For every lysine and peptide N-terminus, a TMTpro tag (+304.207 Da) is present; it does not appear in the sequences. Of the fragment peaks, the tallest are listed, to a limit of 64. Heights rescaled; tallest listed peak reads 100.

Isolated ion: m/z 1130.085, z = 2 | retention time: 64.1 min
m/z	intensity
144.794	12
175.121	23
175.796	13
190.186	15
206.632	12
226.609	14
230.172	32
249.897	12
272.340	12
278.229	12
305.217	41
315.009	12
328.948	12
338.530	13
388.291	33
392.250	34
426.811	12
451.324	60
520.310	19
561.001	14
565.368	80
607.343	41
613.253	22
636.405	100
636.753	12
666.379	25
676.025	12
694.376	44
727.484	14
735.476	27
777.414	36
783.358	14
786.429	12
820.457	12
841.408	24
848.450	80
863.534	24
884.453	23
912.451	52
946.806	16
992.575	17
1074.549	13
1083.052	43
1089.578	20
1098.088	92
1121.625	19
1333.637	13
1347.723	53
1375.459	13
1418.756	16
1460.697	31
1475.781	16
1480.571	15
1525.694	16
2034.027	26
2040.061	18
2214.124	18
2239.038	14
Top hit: SQSSM(ox)APEEEQVANK - secure
PTMs: oxidation on M5
Molecular formula: C81[13C]14H157N21[15N]4O35S
Share of listed intensity explained: 64%
Bond coverage: 13 of 14
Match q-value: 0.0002
Protein: SWI/SNF-related matrix-associated actin-dependent regulator of chromatin subfamily E member 1 (Smarce1, O54941)
Position in protein: 314-328
Measured neutral mass: 2258.155 Da
Stretches of unproven order: P7-E8
Explained peaks:
144.794	12	unknown
175.121	23	unknown
175.796	13	unknown
190.186	15	unknown
206.632	12	unknown
226.609	14	unknown
230.172	32	unknown
249.897	12	unknown
272.340	12	unknown
278.229	12	unknown
305.217	41	cleaved tag
315.009	12	unknown
328.948	12	unknown
338.530	13	unknown
388.291	33	unknown
392.250	34	b1
426.811	12	unknown
451.324	60	y1
520.310	19	b2
561.001	14	unknown
565.368	80	y2
607.343	41	b3
613.253	22	PEEEQ internal
636.405	100	y3
636.753	12	unknown
666.379	25	a4
676.025	12	unknown
694.376	44	b4
727.484	14	unknown
735.476	27	y4
777.414	36	b5-CH4SO
783.358	14	unknown
786.429	12	unknown
820.457	12	unknown
841.408	24	b5
848.450	80	b6-CH4SO
863.534	24	y5
884.453	23	a6
912.451	52	b6
946.806	16	unknown
992.575	17	y6
1074.549	13	b8-CH4SO
1083.052	43	unknown
1089.578	20	unknown
1098.088	92	prec-CH4SO^2+
1121.625	19	y7
1333.637	13	unknown
1347.723	53	y9
1375.459	13	unknown
1418.756	16	y10
1460.697	31	b11-CH4SO
1475.781	16	unknown
1480.571	15	unknown
1525.694	16	unknown
2034.027	26	unknown
2040.061	18	unknown
2214.124	18	unknown
2239.038	14	unknown

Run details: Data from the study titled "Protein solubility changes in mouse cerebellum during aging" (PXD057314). Organism: Mus musculus. Recorded for this sample: run type: fraction series; material: cerebellum; fraction: 42. The proteins were cleaved with trypsin. Fragment spectra were generated by HCD and measured on Orbitrap Exploris 480.